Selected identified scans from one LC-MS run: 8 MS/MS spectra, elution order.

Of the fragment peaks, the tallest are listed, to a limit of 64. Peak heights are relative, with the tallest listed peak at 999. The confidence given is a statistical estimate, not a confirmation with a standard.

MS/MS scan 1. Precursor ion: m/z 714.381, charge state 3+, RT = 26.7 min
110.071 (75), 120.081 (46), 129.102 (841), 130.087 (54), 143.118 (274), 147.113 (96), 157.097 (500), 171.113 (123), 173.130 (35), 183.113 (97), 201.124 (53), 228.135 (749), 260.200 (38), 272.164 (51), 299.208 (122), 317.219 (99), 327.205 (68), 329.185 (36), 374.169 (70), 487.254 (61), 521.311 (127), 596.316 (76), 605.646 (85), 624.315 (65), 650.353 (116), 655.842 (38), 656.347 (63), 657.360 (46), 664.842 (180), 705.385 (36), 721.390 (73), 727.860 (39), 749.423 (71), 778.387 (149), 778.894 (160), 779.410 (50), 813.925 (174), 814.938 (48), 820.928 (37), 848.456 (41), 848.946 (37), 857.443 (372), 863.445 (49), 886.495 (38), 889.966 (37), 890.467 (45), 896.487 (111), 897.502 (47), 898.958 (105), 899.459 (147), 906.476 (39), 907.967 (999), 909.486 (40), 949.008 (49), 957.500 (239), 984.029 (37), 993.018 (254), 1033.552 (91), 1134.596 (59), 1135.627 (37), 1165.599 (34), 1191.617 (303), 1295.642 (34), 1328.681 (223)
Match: GVAVTSANIHGTHFVEGFGIK
ID confidence: 99%
Explained intensity: 83%; Bonds covered: 17 of 20; Neutral mass: 2140.121 Da
Peak assignments: 110.071 [imm. H], 120.081 [imm. F], 129.102 [a2], 130.087 [y1-NH3], 143.118 [int VA-CO], 147.113 [y1], 157.097 [b2], 171.113 [int VA], 173.130 [int VT-CO], 183.113 [int VT-H2O], 201.124 [int VT], 228.135 [b3], 260.200 [y2], 299.208 [y3-H2O], 317.219 [y3], 327.205 [b4], 374.169 [int TSAN], 521.311 [y5], 596.316 [y11^2], 650.353 [y6], 655.842 [y12-H2O^2], 664.842 [y12^2], 721.390 [y13^2], 749.423 [y7], 813.925 [y15^2], 857.443 [y16^2], 896.487 [y8], 898.958 [y17-H2O^2], 899.459 [y17-NH3^2], 907.967 [y17^2], 957.500 [y18^2], 993.018 [y19^2], 1033.552 [y9], 1134.596 [y10], 1191.617 [y11], 1328.681 [y12]

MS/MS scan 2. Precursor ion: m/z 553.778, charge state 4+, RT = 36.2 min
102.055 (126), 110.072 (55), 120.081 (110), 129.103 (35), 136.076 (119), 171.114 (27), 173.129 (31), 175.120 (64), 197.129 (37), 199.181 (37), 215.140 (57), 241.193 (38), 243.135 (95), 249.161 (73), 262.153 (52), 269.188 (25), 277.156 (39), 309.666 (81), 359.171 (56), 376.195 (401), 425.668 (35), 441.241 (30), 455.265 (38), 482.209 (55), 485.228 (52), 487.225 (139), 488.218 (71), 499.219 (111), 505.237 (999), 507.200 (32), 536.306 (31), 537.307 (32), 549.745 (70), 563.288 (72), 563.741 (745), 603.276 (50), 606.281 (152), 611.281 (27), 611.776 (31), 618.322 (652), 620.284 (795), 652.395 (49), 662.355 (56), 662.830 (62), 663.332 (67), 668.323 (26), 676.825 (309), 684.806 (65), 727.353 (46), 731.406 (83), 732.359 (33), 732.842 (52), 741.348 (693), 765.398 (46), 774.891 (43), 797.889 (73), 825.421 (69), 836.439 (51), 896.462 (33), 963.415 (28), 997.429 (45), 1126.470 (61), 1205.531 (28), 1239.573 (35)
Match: IYSHNNMHELIEILENSR
ID confidence: 99%
Explained intensity: 77%; Bonds covered: 11 of 17; Neutral mass: 2211.083 Da
Peak assignments: 102.055 [imm. E], 110.072 [imm. H], 136.076 [imm. Y], 175.120 [y1], 215.140 [int EL-CO], 243.135 [int EL], 249.161 [a2], 262.153 [y2], 277.156 [b2], 309.666 [y5^2], 359.171 [y3-NH3], 376.195 [y3], 487.225 [y4-H2O], 499.219 [b8^2], 505.237 [y4], 563.741 [b9^2], 611.281 [b10-H2O^2], 611.776 [b10-NH3^2], 618.322 [y5], 620.284 [b10^2], 676.825 [b11^2], 731.406 [y6], 732.842 [b12-NH3^2], 741.348 [b12^2], 797.889 [b13^2], 997.429 [b8], 1126.470 [b9]

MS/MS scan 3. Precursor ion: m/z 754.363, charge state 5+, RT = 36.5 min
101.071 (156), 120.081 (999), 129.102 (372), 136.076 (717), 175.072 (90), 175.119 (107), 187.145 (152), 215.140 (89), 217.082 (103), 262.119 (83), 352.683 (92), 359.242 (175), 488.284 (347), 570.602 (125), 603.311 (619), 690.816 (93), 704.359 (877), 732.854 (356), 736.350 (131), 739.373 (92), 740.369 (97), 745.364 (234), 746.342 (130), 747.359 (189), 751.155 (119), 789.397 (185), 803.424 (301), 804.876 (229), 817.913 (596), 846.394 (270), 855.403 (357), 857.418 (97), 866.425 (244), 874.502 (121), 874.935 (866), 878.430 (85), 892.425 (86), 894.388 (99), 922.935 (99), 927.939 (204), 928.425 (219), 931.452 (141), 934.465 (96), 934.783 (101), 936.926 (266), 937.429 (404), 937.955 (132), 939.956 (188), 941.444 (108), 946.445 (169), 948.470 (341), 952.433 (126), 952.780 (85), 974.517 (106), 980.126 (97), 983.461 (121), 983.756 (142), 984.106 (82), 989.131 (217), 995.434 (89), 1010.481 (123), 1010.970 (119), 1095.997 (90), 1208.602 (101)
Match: SSGFEKEETKEQIDTYFNGIDRDFQVTDEALR
ID confidence: 99%
Explained intensity: 73%; Bonds covered: 19 of 31; Neutral mass: 3766.779 Da
Peak assignments: 101.071 [imm. Q], 120.081 [imm. F], 136.076 [imm. Y], 175.072 [b2], 175.119 [y1], 217.082 [int DT], 262.119 [int FN], 352.683 [y6^2], 359.242 [y3], 488.284 [y4], 570.602 [b15^3], 603.311 [y5], 690.816 [b12^2], 704.359 [y6], 732.854 [y12^2], 747.359 [b13^2], 789.397 [y13^2], 803.424 [y7], 804.876 [b14^2], 817.913 [y14^2], 846.394 [b15-H2O^2], 855.403 [b15^2], 866.425 [y15-NH3^2], 874.935 [y15^2], 894.388 [b8], 928.425 [b16-NH3^2], 936.926 [b16^2], 937.429 [b16^2 13C], 939.956 [y16-NH3^2], 946.445 [b24^3], 948.470 [y16^2], 989.131 [b25^3], 995.434 [b9], 1095.997 [b19^2]

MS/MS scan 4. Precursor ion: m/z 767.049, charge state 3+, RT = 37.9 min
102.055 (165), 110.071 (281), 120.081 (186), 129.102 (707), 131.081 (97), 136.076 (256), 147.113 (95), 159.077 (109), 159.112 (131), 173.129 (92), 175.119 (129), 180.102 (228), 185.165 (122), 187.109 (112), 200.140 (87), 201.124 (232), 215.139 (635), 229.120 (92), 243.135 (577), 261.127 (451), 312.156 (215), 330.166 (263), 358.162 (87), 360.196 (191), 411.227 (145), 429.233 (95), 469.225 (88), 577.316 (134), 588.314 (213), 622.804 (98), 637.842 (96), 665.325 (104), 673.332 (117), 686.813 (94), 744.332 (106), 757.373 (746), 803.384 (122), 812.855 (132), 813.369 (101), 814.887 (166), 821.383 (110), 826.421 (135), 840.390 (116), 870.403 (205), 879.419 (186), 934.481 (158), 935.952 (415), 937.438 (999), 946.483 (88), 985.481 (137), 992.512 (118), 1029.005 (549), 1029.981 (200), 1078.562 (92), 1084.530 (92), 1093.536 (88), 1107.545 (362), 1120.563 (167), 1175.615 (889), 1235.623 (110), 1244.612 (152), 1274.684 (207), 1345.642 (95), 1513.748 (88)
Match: IESVLEDPATHGIPSWMFNR
ID confidence: 99%
Explained intensity: 57%; Bonds covered: 13 of 19; Neutral mass: 2298.125 Da
Peak assignments: 102.055 [imm. E], 110.071 [imm. H], 120.081 [imm. F], 159.112 [int SV-CO], 175.119 [y1], 187.109 [int SV], 215.139 [a2], 243.135 [b2], 312.156 [b3-H2O], 330.166 [b3], 358.162 [int LED], 411.227 [b4-H2O], 429.233 [b4], 469.225 [y7^2], 577.316 [int PATHGI], 622.804 [y10^2], 673.332 [y11^2], 757.373 [y13^2], 814.887 [y14^2], 840.390 [y6], 870.403 [y15-H2O^2], 879.419 [y15^2], 935.952 [y16^2], 937.438 [y7], 985.481 [y17^2], 1029.005 [y18^2], 1084.530 [y19-H2O^2], 1093.536 [y19^2], 1107.545 [y9], 1244.612 [y10], 1345.642 [y11], 1513.748 [y13]
Likely interfering peptide: IM[Oxidation]VPGSFDMPLAIK (2+), giving 147.113 [y1], 261.127 [b2], 360.196 [b3], 1078.562 [y10], 1175.615 [y11], 1274.684 [y12]

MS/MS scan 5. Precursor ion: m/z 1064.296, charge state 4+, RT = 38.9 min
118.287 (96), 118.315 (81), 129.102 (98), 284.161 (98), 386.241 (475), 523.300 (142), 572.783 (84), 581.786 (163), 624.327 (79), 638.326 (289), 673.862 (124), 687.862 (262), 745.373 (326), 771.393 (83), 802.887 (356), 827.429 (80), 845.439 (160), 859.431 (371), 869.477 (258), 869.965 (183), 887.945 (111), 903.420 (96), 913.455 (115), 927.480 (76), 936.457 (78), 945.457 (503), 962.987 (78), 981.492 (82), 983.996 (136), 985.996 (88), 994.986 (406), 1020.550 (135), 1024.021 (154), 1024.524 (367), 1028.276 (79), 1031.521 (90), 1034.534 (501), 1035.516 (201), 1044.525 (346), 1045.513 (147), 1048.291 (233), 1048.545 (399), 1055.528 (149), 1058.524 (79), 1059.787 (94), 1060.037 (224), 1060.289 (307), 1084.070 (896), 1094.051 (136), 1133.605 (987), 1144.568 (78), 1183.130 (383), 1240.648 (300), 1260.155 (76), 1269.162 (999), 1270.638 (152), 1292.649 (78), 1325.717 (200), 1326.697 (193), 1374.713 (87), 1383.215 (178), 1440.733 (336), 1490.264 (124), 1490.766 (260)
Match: STLGPKGM[Oxidation]DKMLVDDLGDVVVTNDGVTILREMSVEHPAAK
ID confidence: 85%
Lower-ranked matches: anything else (15%)
Explained intensity: 82%; Bonds covered: 17 of 39; Neutral mass: 4253.155 Da
Peak assignments: 129.102 [y1-H2O], 284.161 [b3-H2O], 386.241 [y4], 523.300 [y5], 572.783 [b11-H2O^2], 581.786 [b11^2], 624.327 [b7-NH3], 638.326 [b12^2], 687.862 [b13^2], 745.373 [b14^2], 802.887 [b15^2], 827.429 [y23^3], 859.431 [b16^2], 869.477 [y16^2], 887.945 [b17^2], 903.420 [b9], 936.457 [b18-H2O^2], 945.457 [b18^2], 983.996 [y18^2], 985.996 [b19-H2O^2], 994.986 [b19^2], 1031.521 [b10], 1034.534 [y19^2], 1035.516 [b20-H2O^2], 1044.525 [b20^2], 1048.291 [precursor-CH4SO^4], 1048.545 [precursor-CH4SO^4 13C], 1059.787 [precursor-H2O^4], 1060.037 [precursor-NH3^4], 1060.289 [precursor-NH3^4 13C], 1084.070 [y20^2], 1094.051 [b21^2], 1133.605 [y21^2], 1144.568 [b22^2], 1183.130 [y22^2], 1240.648 [y23^2], 1260.155 [y24-H2O^2], 1269.162 [y24^2], 1325.717 [y25^2], 1374.713 [b13], 1383.215 [y26^2], 1440.733 [y27^2], 1490.264 [y28^2], 1490.766 [y28^2 13C]

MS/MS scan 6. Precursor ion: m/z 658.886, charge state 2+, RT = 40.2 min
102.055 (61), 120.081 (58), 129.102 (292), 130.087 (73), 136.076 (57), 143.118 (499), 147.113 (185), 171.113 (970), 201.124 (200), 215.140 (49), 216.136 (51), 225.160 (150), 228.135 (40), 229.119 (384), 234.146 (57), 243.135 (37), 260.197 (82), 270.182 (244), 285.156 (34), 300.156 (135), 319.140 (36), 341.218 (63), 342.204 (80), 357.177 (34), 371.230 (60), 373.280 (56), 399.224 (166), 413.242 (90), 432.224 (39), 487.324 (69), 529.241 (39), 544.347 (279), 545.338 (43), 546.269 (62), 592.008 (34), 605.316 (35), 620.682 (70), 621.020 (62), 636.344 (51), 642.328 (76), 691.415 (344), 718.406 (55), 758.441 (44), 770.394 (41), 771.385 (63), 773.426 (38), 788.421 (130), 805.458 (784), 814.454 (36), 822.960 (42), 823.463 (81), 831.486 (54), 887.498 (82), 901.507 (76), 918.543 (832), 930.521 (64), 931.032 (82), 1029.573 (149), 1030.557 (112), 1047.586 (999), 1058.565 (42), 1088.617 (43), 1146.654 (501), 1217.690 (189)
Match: VAVELNFGNLLK
ID confidence: 99%
Explained intensity: 83%; Bonds covered: 11 of 11; Neutral mass: 1315.757 Da
Peak assignments: 102.055 [imm. E], 120.081 [imm. F], 129.102 [y1-H2O], 130.087 [y1-NH3], 143.118 [a2], 147.113 [y1], 171.113 [b2], 201.124 [int VE-CO], 215.140 [int EL-CO], 228.135 [int LN], 229.119 [int VE], 243.135 [int EL], 260.197 [y2], 270.182 [b3], 285.156 [int GNL], 300.156 [int AVE], 319.140 [int NFG], 341.218 [int NLL], 342.204 [int VEL], 357.177 [int ELN], 371.230 [a4], 373.280 [y3], 399.224 [b4], 413.242 [int AVEL], 432.224 [int LNFG], 487.324 [y4], 544.347 [y5], 691.415 [y6], 773.426 [b7], 805.458 [y7], 901.507 [y8-NH3], 918.543 [y8], 1029.573 [y9-H2O], 1030.557 [y9-NH3], 1047.586 [y9], 1146.654 [y10], 1217.690 [y11]

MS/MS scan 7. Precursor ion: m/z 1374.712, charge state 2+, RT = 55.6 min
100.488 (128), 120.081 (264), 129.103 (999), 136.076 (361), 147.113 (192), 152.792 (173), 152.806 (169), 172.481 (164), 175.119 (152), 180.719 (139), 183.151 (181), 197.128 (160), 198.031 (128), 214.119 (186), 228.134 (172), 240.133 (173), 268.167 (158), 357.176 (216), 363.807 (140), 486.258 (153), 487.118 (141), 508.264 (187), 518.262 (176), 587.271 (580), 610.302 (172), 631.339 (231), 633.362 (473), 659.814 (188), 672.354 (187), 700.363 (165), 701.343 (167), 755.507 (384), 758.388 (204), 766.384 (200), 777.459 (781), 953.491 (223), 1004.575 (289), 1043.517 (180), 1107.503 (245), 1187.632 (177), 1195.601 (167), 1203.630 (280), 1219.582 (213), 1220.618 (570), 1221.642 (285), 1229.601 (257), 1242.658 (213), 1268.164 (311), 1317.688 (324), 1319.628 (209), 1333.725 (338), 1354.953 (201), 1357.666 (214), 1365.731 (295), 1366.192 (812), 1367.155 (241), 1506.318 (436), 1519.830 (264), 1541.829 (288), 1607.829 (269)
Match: DVKEDIGTIEEWISENLPKEYLK
ID confidence: 90%
Explained intensity: 39%; Bonds covered: 8 of 22; Neutral mass: 2747.409 Da
Peak assignments: 129.103 [y1-H2O], 136.076 [imm. Y], 147.113 [y1], 486.258 [int KEDI], 518.262 [int PKEY], 587.271 [b5], 700.363 [b6], 777.459 [y6], 953.491 [b9-H2O], 1004.575 [y8], 1203.630 [y20^2], 1229.601 [b11], 1333.725 [y11], 1365.731 [precursor-H2O^2], 1366.192 [precursor-NH3^2], 1519.830 [y12]

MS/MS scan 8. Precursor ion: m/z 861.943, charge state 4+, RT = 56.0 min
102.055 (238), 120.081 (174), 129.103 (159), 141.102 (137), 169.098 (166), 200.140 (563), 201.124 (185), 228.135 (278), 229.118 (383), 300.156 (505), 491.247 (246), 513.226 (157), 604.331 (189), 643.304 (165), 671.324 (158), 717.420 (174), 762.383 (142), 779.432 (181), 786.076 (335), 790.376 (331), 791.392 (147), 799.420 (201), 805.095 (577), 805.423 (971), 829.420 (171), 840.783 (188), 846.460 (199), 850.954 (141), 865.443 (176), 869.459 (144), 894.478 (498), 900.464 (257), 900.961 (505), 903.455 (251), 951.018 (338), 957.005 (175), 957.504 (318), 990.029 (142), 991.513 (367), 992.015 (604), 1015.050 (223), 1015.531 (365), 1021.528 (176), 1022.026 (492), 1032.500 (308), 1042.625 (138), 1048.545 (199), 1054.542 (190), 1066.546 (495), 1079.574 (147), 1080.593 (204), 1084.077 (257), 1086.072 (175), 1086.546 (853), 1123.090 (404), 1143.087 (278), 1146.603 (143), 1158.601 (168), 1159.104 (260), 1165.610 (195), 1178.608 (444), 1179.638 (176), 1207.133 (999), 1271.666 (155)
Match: NIAQTDFLEPASEQLSDIDRELLELIEQSK
ID confidence: 99%
Explained intensity: 45%; Bonds covered: 16 of 29; Neutral mass: 3443.743 Da
Peak assignments: 102.055 [imm. E], 120.081 [imm. F], 129.103 [y1-H2O], 200.140 [a2], 228.135 [b2], 491.247 [y4], 604.331 [y5], 643.304 [b6], 717.420 [y6], 762.383 [a7], 790.376 [b7], 805.095 [y21^3], 805.423 [y21^3 13C], 829.420 [y7-NH3], 846.460 [y7], 850.954 [y14^2], 894.478 [y15^2], 903.455 [b8], 951.018 [y16^2], 1015.050 [y17^2], 1032.500 [b9], 1079.574 [y18^2], 1123.090 [y19^2], 1158.601 [y20^2], 1159.104 [y20^2 13C], 1207.133 [y21^2], 1271.666 [y22^2]

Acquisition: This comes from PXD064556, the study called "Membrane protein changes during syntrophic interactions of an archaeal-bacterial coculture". Species in the dataset: Nitratidesulfovibrio vulgaris str. Hildenborough and Methanococcus maripaludis S2. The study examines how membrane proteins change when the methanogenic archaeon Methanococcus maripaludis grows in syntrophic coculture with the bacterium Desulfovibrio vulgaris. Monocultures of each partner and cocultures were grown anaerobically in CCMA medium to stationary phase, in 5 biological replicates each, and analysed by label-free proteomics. Recorded for this sample: treatment: monoculture; material: whole cells; medium: CCMA medium, anaerobic, 37 °C; time: stationary phase. The protease here was trypsin. Acquisition: HCD on Orbitrap Exploris 480.